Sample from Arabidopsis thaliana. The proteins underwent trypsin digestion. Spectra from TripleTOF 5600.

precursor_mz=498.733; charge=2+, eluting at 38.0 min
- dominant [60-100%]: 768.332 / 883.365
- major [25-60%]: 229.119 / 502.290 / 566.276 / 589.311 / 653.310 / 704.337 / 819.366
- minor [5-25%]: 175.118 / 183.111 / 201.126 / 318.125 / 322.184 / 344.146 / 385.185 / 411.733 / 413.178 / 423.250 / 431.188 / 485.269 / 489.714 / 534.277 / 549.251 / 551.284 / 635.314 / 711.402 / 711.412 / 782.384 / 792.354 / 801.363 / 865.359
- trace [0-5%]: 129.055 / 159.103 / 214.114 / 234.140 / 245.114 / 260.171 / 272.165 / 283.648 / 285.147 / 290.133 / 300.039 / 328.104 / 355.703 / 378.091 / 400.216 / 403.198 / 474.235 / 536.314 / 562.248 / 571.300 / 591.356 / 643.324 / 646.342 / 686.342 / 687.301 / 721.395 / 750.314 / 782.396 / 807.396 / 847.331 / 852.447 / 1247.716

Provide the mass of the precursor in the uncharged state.
By the relation M = (m/z − 1.00728) × 2, M is 995.451 Da.

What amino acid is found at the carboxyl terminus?
Arginine, written R.

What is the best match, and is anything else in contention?
LDDSPM[Oxidation]FR
Assignment confidence: 99%
Competing matches: none close

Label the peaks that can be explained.
175.118 -> y1 | 322.184 -> y2 | 566.276 -> y4 | 653.310 -> y5 | 768.332 -> y6 | 883.365 -> y7 | 229.119 -> b2 | 344.146 -> b3 | 549.251 -> y4-NH3 | 589.311 -> y5-CH4SO | 704.337 -> y6-CH4SO | 819.366 -> y7-CH4SO | 865.359 -> y7-H2O | 201.126 -> a2